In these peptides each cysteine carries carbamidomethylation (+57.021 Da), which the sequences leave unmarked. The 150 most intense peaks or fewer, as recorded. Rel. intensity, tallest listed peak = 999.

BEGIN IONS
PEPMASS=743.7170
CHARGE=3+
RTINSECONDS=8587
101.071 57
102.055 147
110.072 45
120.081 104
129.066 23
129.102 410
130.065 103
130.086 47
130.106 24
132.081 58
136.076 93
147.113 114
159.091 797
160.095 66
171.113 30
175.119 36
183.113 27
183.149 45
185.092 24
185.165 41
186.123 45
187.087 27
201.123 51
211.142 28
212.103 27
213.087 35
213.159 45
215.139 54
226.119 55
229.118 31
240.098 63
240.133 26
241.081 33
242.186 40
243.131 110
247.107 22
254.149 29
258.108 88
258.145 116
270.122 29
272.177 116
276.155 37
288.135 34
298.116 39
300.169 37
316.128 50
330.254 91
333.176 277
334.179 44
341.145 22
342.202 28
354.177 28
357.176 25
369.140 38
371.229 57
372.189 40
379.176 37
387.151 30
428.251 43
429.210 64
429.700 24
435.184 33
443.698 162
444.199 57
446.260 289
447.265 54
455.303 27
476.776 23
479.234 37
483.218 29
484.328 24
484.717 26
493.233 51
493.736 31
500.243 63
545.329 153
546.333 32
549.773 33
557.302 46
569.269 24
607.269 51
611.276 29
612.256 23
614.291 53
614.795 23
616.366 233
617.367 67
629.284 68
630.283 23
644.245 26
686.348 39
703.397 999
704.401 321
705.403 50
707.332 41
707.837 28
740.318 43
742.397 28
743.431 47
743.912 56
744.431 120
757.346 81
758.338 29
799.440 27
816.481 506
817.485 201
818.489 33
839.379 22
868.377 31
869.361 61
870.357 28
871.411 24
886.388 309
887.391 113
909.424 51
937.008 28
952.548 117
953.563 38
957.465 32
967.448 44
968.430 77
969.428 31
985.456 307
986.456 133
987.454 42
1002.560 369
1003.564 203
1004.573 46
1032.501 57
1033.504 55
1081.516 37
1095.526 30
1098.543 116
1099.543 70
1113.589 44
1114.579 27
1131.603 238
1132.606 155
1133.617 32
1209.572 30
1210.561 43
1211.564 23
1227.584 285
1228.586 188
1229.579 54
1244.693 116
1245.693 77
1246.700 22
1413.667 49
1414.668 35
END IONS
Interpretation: NKEQEQEVLEWISAVLGEK (99%)
Modified residues: none
Calculated monoisotopic mass: 2228.1325 Da
Explained intensity: 83%
Bond coverage: 16 of 18
Species: Aedes aegypti
Observed mass: 2228.129 Da
Interpreted peaks:
703.397  y(7)
159.091  immonium W
816.481  y(8)
129.102  y(1)-H2O
1002.560  y(9)
704.401  y(7) isotope
886.388  b(7)
985.456  b(8)
446.260  y(4)
1227.584  b(10)
333.176  y(3)
1131.603  y(10)
616.366  y(6)
1003.564  y(9) isotope
817.485  y(8) isotope
1228.586  b(10) isotope
443.698  b(7)^2+
1132.606  y(10) isotope
545.329  y(5)
102.055  immonium E
986.456  b(8) isotope
1098.543  b(9)
1244.693  y(11)
258.145  y(2)-H2O
272.177  WI-CO internal
147.113  y(1)
887.391  b(7) isotope
258.108  EQ internal
757.346  b(6)
1245.693  y(11) isotope
968.430  b(8)-NH3
1099.543  b(9) isotope
629.284  b(5)
617.367  y(6) isotope
160.095  immonium W isotope
429.210  LEW internal
240.098  EQ-H2O internal
500.243  b(4)
869.361  b(7)-NH3
444.199  b(7)^2+ isotope
101.071  immonium Q
371.229  ISAV internal
226.119  b(2)-NH3
447.265  y(4) isotope
1229.579  b(10) 2nd isotope
614.291  b(10)^2+
201.123  IS internal
493.233  b(8)^2+
316.128  EW internal
705.403  y(7) 2nd isotope
1413.667  b(11)
130.086  y(1)-NH3
1004.573  y(9) 2nd isotope
557.302  y(10)-H2O^2+
213.159  VL internal
967.448  b(8)-H2O
334.179  y(3) isotope
1113.589  y(10)-H2O
1210.561  b(10)-NH3
740.318  b(6)-NH3
428.251  y(4)-H2O
987.454  b(8) 2nd isotope
707.332  b(11)^2+
185.165  VL-CO internal
372.189  b(3)
298.116  EW-H2O internal
369.140  EQE-H2O internal
300.169  WI internal
276.155  y(2)
379.176  b(6)^2+
1081.516  b(9)-NH3
1414.668  b(11) isotope
288.135  EW-CO internal
435.184  b(7)-NH3^2+
549.773  b(9)^2+
818.489  y(8) 2nd isotope
546.333  y(5) isotope
957.465  a(8)
1133.617  y(10) 2nd isotope
229.118  EV internal
493.736  b(8)^2+ isotope
969.428  b(8)-NH3 isotope
868.377  b(7)-H2O
171.113  AV internal
387.151  EQE internal
1209.572  b(10)-H2O
483.218  b(4)-NH3
611.276  b(5)-H2O
342.202  EVL internal
707.837  b(11)^2+ isotope
354.177  b(3)-H2O
870.357  b(7)-NH3 isotope
183.113  IS-H2O internal
484.717  b(8)-NH3^2+
357.176  QEV internal
130.106  y(1)-H2O isotope
612.256  b(5)-NH3
614.795  b(10)^2+ isotope
1211.564  b(10)-NH3 isotope
630.283  b(5) isotope
1246.700  y(11) 2nd isotope

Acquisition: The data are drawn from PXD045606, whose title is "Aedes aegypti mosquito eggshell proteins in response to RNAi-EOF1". The specimen is from Aedes aegypti aegypti. Eggshells enriched by Dounce homogenization and filtration, extracted in 6 M guanidine HCl, ethanol precipitated, run 1 cm into SDS-PAGE gel, in-gel trypsin/LysC digestion, Q Exactive Plus nanoESI LC-MS/MS. Experimental condition: material: eggshell from mature ovarian follicles; extract: 6 M guanidine hydrochloride extraction, gel band; time: 4 days after blood meal. Enzyme: trypsin. Mass spectrometer: Q Exactive Plus.